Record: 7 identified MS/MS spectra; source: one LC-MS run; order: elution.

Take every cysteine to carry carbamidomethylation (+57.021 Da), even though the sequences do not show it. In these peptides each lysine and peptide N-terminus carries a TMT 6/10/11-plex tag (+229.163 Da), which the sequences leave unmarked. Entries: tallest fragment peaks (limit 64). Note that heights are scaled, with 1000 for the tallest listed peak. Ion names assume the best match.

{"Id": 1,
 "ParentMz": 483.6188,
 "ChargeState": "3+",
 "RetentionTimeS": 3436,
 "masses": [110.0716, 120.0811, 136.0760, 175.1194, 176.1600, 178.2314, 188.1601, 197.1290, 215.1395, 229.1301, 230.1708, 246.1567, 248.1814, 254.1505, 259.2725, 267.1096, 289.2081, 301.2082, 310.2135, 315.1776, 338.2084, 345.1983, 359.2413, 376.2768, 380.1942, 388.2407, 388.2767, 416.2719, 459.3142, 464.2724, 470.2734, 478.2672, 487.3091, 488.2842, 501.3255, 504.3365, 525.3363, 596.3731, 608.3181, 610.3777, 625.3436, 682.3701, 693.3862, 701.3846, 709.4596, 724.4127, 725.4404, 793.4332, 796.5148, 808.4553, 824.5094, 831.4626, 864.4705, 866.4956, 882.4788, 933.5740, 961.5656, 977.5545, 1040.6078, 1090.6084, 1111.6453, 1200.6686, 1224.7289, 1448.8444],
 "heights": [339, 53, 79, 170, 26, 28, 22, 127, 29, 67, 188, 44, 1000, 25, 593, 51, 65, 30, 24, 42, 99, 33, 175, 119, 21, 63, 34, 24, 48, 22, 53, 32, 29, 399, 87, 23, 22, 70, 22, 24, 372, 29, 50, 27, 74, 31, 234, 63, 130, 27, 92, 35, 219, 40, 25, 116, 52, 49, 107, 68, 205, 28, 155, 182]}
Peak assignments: y1 +R (175.1194) | y2 +A (246.1567) | y3 +I (359.2413) | y4 +E (488.2842) | y5 +H (625.3436) | y6 +V (724.4127) | y7 +S(-h2o) (793.4332) | y8 +A (864.4705) | y9 +L (977.5545) | b5 (725.4404) | b6 +V (824.5094) | b7 +H (961.5656) | b8 +E (1090.6084) | y2-NH3 (229.1301) | y4-H2O (470.2734) | y5-NH3 (608.3181) | a6 (796.5148) | a7 (933.5740) | prec (1448.8444) | int(LAS(-h2o)) (254.1505) | int(HEI) (380.1942) | H immonium (110.0716) | intact tag (230.1708)
Suggested sequence: ELLAS(-h2o)VHEIAR (confidence 90%)
Matched intensity: 46% | Stretches of unproven order: E1-L2

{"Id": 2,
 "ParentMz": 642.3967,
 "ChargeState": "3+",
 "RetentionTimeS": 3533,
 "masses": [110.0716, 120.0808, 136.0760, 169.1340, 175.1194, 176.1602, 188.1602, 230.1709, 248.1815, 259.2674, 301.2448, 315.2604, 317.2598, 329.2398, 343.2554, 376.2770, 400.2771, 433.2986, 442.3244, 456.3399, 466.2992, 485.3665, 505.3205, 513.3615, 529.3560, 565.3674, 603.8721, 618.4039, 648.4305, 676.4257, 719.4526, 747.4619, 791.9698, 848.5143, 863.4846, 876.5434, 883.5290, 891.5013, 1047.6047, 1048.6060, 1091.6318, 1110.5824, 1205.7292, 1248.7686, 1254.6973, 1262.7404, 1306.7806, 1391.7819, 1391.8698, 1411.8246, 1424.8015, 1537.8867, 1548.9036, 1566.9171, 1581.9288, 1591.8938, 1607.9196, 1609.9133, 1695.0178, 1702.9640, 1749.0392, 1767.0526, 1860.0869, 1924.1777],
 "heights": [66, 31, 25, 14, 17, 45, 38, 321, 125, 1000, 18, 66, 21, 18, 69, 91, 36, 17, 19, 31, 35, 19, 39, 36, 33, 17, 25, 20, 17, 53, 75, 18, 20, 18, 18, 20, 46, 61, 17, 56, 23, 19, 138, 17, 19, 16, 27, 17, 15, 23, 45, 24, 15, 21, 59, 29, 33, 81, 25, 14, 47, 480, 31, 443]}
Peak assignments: y1 +K (376.2770) | y2 +E (505.3205) | y3 +I (618.4039) | y4 +T (719.4526) | y6 +GD (891.5013) | y7 +K (1248.7686) | y8 +Y (1411.8246) | y10 +GL (1581.9288) | b1 +L (343.2554) | b2 +G (400.2771) | b3 +L (513.3615) | b4 +Y (676.4257) | b7 +KGD (1205.7292) | b8 +T (1306.7806) | b10 +IE (1548.9036) | a1 (315.2604) | a3 (485.3665) | a4 (648.4305) | prec (1924.1777) | Y immonium (136.0760) | intact tag (230.1709)
Suggested sequence: LGLYKGDTIEK picked at isotope +1 (confidence 99%)
Matched intensity: 38% | Stretches of unproven order: G6-D7

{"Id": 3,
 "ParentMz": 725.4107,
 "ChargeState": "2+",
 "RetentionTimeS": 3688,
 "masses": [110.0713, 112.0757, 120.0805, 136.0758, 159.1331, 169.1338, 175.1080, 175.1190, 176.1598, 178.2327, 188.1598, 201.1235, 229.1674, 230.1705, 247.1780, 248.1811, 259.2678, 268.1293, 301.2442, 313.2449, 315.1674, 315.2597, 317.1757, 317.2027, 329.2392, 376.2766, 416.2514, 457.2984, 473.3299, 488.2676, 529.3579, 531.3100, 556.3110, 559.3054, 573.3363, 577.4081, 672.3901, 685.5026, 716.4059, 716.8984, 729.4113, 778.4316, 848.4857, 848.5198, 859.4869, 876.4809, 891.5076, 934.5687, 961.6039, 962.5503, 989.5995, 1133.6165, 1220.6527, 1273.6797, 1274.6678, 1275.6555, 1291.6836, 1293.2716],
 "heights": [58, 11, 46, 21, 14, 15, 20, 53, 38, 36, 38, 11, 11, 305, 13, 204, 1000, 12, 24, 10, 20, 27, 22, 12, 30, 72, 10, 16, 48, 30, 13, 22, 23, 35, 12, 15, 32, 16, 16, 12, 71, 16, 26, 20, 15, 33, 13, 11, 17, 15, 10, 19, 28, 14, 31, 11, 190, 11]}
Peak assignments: y1 +R (175.1190) | y5 (573.3363) | b1 +S (317.2027) | b3 +GN (488.2676) | b4 +A (559.3054) | b5 +L (672.3901) | b6 +G (729.4113) | b7 +F (876.4809) | y5-NH3 (556.3110) | a4 (531.3100) | a7 (848.4857) | F immonium (120.0805) | intact tag (230.1705)
Suggested sequence: SGNALGFPTSLR picked at isotope +1 (confidence 90%)
Matched intensity: 23% | Stretches of unproven order: G2-N3, P8-L11

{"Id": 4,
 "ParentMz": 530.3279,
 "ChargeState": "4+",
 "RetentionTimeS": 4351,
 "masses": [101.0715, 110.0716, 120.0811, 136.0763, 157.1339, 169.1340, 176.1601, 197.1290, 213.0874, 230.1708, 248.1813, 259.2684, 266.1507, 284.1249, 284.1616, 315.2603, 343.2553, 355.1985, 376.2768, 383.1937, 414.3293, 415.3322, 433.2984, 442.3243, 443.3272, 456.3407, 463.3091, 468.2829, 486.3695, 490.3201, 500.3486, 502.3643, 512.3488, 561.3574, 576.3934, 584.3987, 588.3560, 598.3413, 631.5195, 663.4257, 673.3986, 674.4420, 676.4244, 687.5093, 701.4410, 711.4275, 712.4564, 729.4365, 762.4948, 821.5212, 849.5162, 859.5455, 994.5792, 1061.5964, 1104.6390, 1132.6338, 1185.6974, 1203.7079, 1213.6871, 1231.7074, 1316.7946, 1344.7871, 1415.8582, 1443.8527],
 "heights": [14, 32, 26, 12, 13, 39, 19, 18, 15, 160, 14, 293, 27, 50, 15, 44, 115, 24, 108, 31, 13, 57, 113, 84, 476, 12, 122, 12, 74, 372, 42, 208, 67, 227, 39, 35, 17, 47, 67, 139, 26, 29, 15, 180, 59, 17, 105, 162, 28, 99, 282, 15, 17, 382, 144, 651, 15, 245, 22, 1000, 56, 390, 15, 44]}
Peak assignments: y1 +K (376.2768) | y2 +G (433.2984) | y3 +G (490.3201) | y4 +A (561.3574) | y5 +I (674.4420) | b1 +I (343.2553) | b2 +L (456.3407) | b3 +Q (584.3987) | b4 +Q (712.4564) | b5 +H (849.5162) | b7 +PD (1061.5964) | b8 +A (1132.6338) | b9 +V (1231.7074) | b10 +L (1344.7871) | b11 +V (1443.8527) | b9-H2O (1213.6871) | a1 (315.2603) | a5 (821.5212) | a8 (1104.6390) | a9 (1203.7079) | a10 (1316.7946) | a11 (1415.8582) | int(PD) (213.0874) | int(PDA) (284.1249) | int(PDAV) (383.1937) | Q immonium (101.0715) | H immonium (110.0716) | intact tag (230.1708)
Suggested sequence: ILQQHPDAVLVIAGGK picked at isotope +1 (confidence 99%)
Matched intensity: 66% | Stretches of unproven order: P6-D7

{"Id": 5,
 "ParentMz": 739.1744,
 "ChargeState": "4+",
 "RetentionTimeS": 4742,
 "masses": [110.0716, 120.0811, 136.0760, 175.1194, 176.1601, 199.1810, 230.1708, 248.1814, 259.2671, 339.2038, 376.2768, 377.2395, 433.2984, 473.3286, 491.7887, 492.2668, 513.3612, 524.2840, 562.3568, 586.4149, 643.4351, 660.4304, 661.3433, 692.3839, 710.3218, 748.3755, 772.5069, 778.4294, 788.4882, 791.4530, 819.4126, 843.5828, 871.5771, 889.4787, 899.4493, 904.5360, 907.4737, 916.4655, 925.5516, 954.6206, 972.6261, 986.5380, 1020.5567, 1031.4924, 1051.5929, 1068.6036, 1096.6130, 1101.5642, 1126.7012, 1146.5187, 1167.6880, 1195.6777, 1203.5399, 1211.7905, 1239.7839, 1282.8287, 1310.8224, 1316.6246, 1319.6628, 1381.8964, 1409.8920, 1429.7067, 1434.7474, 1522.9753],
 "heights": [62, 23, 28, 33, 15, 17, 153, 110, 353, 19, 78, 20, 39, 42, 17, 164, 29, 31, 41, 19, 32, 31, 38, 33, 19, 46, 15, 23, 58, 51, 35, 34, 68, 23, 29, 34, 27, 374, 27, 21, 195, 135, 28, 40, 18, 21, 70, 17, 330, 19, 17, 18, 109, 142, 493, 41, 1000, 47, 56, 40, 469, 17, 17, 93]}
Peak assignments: y1 +R (175.1194) | y4 +SYV (524.2840) | y5 +H (661.3433) | y6 +S (748.3755) | y7 +A (819.4126) | y8 +P (916.4655) | y9 +D (1031.4924) | y10 +D (1146.5187) | y11 +G (1203.5399) | y12 +I (1316.6246) | y13 +L (1429.7067) | b3 +KQG (772.5069) | b4 +V (871.5771) | b5 +T (972.6261) | b7 +PG (1126.7012) | b8 +L (1239.7839) | b9 +A (1310.8224) | b10 +V (1409.8920) | b11 +I (1522.9753) | b5-H2O (954.6206) | a4 (843.5828) | a8 (1211.7905) | a9 (1282.8287) | a10 (1381.8964) | int(PGLA) (339.2038) | H immonium (110.0716) | Y immonium (136.0760) | intact tag (230.1708)
Suggested sequence: KQGVTPGLAVILIGDDPASHSYVR picked at isotope +2 (confidence 99%)
Matched intensity: 70% | Stretches of unproven order: K1-G3, P6-G7, S21-V23

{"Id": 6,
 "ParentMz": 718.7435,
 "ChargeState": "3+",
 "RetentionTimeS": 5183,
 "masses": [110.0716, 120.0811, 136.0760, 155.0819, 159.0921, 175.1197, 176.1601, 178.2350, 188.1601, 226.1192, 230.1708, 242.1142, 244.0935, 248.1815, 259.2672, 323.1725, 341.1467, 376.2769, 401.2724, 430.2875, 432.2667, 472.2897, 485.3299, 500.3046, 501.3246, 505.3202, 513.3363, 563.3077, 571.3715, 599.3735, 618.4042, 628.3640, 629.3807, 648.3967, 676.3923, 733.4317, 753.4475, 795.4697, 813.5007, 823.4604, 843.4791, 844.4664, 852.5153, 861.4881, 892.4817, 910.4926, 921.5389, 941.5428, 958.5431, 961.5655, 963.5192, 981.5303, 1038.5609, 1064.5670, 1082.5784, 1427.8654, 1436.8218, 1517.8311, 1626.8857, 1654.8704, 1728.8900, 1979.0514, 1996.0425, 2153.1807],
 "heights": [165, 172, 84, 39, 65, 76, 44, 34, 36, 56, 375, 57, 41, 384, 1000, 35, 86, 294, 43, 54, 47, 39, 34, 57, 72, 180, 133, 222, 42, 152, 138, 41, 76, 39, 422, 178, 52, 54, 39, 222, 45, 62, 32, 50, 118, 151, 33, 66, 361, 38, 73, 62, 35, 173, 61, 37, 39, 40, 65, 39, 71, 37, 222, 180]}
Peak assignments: y1 +K (376.2769) | y2 +E (505.3202) | y3 +I (618.4042) | y4 +D (733.4317) | y5 +Q (861.4881) | y6 +P (958.5431) | b2 +TT (432.2667) | b3 +M (563.3077) | b4 +L (676.3923) | b5 +F (823.4604) | b6 +S (910.4926) | b7 +A (981.5303) | b8 +T (1082.5784) | y5-H2O (843.4791) | y5-NH3 (844.4664) | b6-H2O (892.4817) | b7-H2O (963.5192) | b8-H2O (1064.5670) | a4 (648.3967) | a5 (795.4697) | int(PQ) (226.1192) | int(QD) (244.0935) | int(PQD) (341.1467) | F immonium (120.0811) | intact tag (230.1708)
Suggested sequence: TTMLFSATLPQDIEK picked at isotope +1 (confidence 90%)
Matched intensity: 49% | Stretches of unproven order: T1-T2

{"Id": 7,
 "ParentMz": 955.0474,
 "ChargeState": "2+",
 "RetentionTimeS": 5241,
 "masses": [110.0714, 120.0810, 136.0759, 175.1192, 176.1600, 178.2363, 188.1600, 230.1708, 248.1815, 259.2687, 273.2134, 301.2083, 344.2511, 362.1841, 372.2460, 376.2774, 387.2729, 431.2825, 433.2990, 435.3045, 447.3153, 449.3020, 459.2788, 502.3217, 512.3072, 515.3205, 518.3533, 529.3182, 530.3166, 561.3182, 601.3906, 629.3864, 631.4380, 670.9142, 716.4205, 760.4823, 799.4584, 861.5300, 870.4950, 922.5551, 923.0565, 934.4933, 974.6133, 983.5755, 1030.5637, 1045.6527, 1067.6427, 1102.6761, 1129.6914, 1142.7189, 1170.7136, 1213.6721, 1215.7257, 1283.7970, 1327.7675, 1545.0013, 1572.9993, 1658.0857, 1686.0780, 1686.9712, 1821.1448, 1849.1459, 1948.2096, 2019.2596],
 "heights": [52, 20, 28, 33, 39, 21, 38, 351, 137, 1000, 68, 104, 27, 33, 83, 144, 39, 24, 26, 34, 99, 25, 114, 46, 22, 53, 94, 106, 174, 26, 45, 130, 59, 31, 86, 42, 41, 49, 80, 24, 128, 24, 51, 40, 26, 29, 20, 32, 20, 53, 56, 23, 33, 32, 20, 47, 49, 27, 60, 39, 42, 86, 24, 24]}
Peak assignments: y1 +K (376.2774) | y2 +A (447.3153) | y3 +A (518.3533) | y4 +I (631.4380) | y5 +E (760.4823) | y6 +T (861.5300) | y7 +L (974.6133) | y8 +A (1045.6527) | b1 +A (301.2083) | b2 +A (372.2460) | b3 +S (459.2788) | b4 +A (530.3166) | b5 +V (629.3864) | b6 +S (716.4205) | b8 +M(ox)A (934.4933) | y10-CH4SO (1215.7257) | b4-H2O (512.3072) | b7-CH4SO (799.4584) | b8-CH4SO (870.4950) | b9-CH4SO (983.5755) | b11-CH4SO (1213.6721) | a1 (273.2134) | a2 (344.2511) | a3 (431.2825) | a4 (502.3217) | a5 (601.3906) | prec-CH4SO++ (922.5551) | intact tag (230.1708) | prec-CH4SO++ isotope (923.0565)
Suggested sequence: AASAVSM(ox)ALTEIAAK picked at isotope +1 (confidence 99%)
Matched intensity: 48% | Stretches of unproven order: none

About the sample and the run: The analysed material came from Bacillus subtilis PY79. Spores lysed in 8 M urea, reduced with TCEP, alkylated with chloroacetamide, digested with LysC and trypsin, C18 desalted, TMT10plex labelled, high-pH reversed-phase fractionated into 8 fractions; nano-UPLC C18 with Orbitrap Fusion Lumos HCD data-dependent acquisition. Sample conditions: strain: PY79; material: mature spores; extract: high pH reversed-phase peptide fraction; fraction: 6. The sample was digested using trypsin.